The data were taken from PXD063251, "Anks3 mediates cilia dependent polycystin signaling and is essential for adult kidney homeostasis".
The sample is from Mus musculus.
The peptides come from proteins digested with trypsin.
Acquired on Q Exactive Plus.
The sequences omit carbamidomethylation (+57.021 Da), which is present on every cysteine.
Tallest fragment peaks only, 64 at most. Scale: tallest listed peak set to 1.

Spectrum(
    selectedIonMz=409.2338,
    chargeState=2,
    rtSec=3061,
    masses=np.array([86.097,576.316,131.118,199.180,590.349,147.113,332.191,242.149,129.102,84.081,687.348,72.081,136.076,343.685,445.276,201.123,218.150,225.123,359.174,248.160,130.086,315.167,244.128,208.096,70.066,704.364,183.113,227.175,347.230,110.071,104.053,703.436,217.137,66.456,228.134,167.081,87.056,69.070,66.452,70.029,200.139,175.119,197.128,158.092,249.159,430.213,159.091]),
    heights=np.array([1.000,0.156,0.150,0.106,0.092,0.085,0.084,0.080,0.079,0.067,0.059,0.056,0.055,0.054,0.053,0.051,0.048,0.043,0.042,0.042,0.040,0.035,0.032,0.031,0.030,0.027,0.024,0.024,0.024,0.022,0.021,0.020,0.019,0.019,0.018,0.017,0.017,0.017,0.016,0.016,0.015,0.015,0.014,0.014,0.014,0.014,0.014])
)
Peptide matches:
- LQMLNAK (very strong)
Chemical formula: C35H64N10O10S | Calculated monoisotopic mass: 816.4528 Da | Explained intensity: 68% | From protein: Ankyrin repeat and SAM domain-containing protein 3 (Anks3, Q9CZK6) | Position in protein: 644-650 | Protein's organism: Mus musculus | Neutral mass: 816.453 Da
Peak annotations: Imm-L/I (86.097) | y5 (576.316) | y1 (147.113) | y3 (332.191) | b2 (242.149) | y1-H2O (129.102) | Imm-K-NH3 (84.081) | y6-NH3 (687.348) | y4 (445.276) | y2-NH3 (201.123) | y2 (218.150) | b2-NH3 (225.123) | int(MLN) (359.174) | y1-NH3 (130.086) | y3-NH3 (315.167) | Imm-M (104.053) | int(LN) (228.134) | Imm-N (87.056) | y2-H2O (200.139) | int(MLNA) (430.213)